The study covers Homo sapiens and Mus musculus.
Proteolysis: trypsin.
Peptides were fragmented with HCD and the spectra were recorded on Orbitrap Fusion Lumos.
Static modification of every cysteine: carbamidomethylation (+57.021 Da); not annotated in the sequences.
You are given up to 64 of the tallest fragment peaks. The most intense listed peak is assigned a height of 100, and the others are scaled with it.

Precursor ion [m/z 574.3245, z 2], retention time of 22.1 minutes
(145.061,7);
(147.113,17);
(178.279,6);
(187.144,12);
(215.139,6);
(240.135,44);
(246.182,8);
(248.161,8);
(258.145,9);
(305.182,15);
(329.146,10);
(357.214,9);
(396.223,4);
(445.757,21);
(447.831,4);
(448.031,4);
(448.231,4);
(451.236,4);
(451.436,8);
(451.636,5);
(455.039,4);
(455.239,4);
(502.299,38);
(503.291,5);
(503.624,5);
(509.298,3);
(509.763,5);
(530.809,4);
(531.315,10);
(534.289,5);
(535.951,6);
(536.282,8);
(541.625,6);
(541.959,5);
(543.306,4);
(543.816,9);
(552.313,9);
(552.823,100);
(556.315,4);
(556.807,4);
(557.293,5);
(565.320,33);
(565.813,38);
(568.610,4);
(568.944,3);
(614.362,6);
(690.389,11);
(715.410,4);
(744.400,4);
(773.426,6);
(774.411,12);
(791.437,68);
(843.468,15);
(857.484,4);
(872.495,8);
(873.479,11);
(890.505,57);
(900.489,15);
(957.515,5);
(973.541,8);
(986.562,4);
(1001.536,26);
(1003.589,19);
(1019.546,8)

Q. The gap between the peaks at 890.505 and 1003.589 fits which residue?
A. A residue mass of 113.084, that of leucine or isoleucine (L/I), matches the observed gap of 113.084.

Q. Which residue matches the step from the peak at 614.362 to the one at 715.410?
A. The gap equals 101.048 and corresponds to threonine (T), which has a residue mass of 101.048.

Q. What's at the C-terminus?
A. Lysine, symbol K.

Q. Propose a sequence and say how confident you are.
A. [Carbamyl]-TLVTRTQGTK
P(correct): 0.90

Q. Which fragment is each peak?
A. y1 at 147.11, y2 at 248.16, y3 at 305.18, y5 at 534.29, y6 at 690.39, y7 at 791.44, y7(2+) at 396.22, y8 at 890.51, y8(2+) at 445.76, y9 at 1003.59, y9(2+) at 502.30, b1 at 145.06, b2 at 258.15, b3 at 357.21, b5 at 614.36, b6 at 715.41, b7 at 843.47, b8 at 900.49, b9 at 1001.54, y7-H2O at 773.43, y7-NH3 at 774.41, y8-H2O at 872.50, y8-NH3 at 873.48, y9-NH3 at 986.56, b2-H2O at 240.14, a9 at 973.54, precursor-H2O(2+) at 565.32, precursor-NH3(2+) at 565.81

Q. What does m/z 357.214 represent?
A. The peak at m/z 357.214 is assigned to b3, which represents the first 3 residues (TLV), charge 1+.

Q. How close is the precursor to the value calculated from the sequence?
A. m/z (calc) = 574.3251; error = -1.1 ppm.